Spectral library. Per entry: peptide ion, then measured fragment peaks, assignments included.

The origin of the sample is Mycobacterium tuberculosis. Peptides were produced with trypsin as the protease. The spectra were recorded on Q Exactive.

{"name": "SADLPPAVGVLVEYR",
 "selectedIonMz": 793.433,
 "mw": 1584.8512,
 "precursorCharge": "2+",
 "peaks": [[110.0714,14],[131.0806,16,"a2"],[159.0755,38,"b2"],[169.0977,13,"internal PA"],[174.5965,11],[175.1178,19,"y1"],[233.1591,14],[274.1007,100,"b3"],[314.9229,14],[336.1196,14],[338.1799,29,"y2"],[341.1775,13],[485.9772,13],[548.1953,14],[763.3669,16],[835.4647,29,"y7"],[836.4508,16],[929.5259,13],[934.5357,16,"y8"],[1001.7859,15],[1102.6265,49,"y10"],[1103.6097,29],[1199.6891,68,"y11"],[1200.6523,47],[1634.8162,14]]}
Conf.: 99%

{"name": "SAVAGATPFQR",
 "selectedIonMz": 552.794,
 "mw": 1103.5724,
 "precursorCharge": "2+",
 "peaks": [[103.7677,16],[109.6672,14],[110.0719,77],[159.0777,36,"b2"],[171.1104,21],[173.5831,17],[175.1179,43,"y1"],[185.1662,62],[213.1612,76],[214.4153,67],[214.4388,30],[251.1501,26],[258.1469,21,"b3"],[266.1239,31],[288.0798,17],[389.3066,16],[401.2171,45],[514.3019,38],[547.3011,28,"y4"],[642.3613,100],[776.3928,41,"y7"],[779.4208,65],[780.4029,27],[847.4402,38,"y8"],[892.4888,40]]}
Conf.: 99%

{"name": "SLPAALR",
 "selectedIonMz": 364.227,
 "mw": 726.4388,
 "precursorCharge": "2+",
 "peaks": [[102.7360,10],[107.0079,10],[110.0716,13],[117.8377,11],[120.0815,11],[128.1066,12],[129.1024,15],[134.9490,11],[141.1028,12],[147.1131,12],[169.0979,15],[173.1299,84,"a2"],[174.0038,10],[175.1182,52,"y1"],[182.1286,34],[187.1076,100],[201.1228,14,"b2"],[215.1047,15],[215.2538,37],[215.2776,24],[240.1347,16,"internal PAA"],[252.1102,14],[258.1070,11],[271.1773,12,"y2-NH3"],[288.2061,15,"y2"],[304.9948,15],[355.5322,10],[359.2385,22,"y3"],[430.2812,37,"y4"],[444.2978,24],[515.3306,63],[516.3242,29],[527.3291,65,"y5"],[612.3453,16],[616.3668,20]]}
Conf.: 99%

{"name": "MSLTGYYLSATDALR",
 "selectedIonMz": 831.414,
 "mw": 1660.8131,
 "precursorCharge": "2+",
 "peaks": [[104.0531,28,"imm(M)"],[129.1023,20],[136.0751,34,"imm(Y)"],[146.0650,18],[169.1332,18],[175.1179,31,"y1"],[197.1289,26,"internal LT-H2O"],[201.0706,25,"b2-H2O"],[202.0814,24],[215.1384,22,"internal LT"],[219.0809,53,"b2"],[284.1571,16],[302.1666,20],[314.1505,42,"b3-H2O"],[322.1427,25],[341.1844,17],[359.2382,41,"y3"],[592.2891,26],[646.3474,27,"y6"],[660.3668,17],[678.8171,14],[691.1534,17],[733.3749,79,"y7"],[820.4020,20],[846.4610,48,"y8"],[1009.1108,20],[1009.5303,100,"y9"],[1016.5198,77],[1018.5021,28],[1110.4510,17],[1145.5869,17],[1172.6136,29,"y10"],[1229.6237,66,"y11"],[1251.0952,17],[1330.6649,41,"y12"]]}
Conf.: 99%